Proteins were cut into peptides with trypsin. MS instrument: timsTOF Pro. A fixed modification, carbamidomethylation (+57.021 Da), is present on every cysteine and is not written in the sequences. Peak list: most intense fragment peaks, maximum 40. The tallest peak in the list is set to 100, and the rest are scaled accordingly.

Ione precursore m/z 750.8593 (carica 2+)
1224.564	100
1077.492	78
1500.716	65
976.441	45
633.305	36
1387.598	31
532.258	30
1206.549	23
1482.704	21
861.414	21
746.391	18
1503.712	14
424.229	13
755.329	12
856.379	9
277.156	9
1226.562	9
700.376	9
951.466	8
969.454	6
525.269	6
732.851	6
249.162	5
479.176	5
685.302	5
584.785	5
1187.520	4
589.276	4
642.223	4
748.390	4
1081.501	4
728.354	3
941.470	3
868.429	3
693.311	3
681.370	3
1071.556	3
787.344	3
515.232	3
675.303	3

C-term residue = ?
R = arginine.

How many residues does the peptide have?
Its length is 12 residues.

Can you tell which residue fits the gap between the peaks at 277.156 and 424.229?
The step is 147.073; phenylalanine (F) has residue mass 147.068 and matches it.

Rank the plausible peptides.
  IYFTDDITPEMR | 99%

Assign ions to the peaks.
249.162 -> a2, 277.156 -> b2, 424.229 -> b3, 479.176 -> internal FTDD, 515.232 -> y4-NH3, 525.269 -> b4, 532.258 -> y4, 633.305 -> y5, 685.302 -> y11-H2O++, 746.391 -> y6, 755.329 -> b6, 861.414 -> y7, 941.470 -> a8, 969.454 -> b8, 976.441 -> y8, 1077.492 -> y9, 1206.549 -> y10-H2O, 1224.564 -> y10, 1500.716 -> prec